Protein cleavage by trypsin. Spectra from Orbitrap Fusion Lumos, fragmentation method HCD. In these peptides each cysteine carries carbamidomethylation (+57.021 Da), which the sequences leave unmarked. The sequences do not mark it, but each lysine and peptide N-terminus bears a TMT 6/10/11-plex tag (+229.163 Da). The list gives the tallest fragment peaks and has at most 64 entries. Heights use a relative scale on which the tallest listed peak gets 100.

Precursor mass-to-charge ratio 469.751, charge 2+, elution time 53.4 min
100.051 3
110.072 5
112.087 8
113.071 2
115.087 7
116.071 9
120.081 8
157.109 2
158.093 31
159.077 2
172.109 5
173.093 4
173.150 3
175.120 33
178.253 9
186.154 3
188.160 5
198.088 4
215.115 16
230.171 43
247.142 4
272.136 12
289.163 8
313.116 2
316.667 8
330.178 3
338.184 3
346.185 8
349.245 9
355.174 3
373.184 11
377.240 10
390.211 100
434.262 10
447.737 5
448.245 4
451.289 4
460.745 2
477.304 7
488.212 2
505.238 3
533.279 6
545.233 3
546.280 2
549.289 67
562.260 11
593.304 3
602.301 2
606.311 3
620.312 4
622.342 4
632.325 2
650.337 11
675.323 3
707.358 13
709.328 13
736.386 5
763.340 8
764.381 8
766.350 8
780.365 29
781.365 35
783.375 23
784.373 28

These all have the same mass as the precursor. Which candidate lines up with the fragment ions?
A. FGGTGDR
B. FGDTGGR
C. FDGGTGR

FGDTGGR, choice B. Series b and y, matched ions: 6 for A, 11 for B and 8 for C.

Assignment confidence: confident
Peaks accounted for: 390.211 -> y4, 549.289 -> b3, 230.171 -> intact tag, 175.120 -> y1, 158.093 -> y1-NH3, 215.115 -> y2-NH3, 707.358 -> b5, 272.136 -> y3-NH3, 562.260 -> y6, 373.184 -> y4-NH3, 650.337 -> b4, 434.262 -> b2, 377.240 -> b1, 349.245 -> a1, 112.087 -> immonium R-NH3, 120.081 -> immonium F, 289.163 -> y3, 764.381 -> b6, 736.386 -> a6, 622.342 -> a4, 545.233 -> y6-NH3, 505.238 -> y5, 632.325 -> b4-H2O, 460.745 -> prec-H2O²⁺, 159.077 -> int(TG), 157.109 -> y1-H2O, 488.212 -> y5-NH3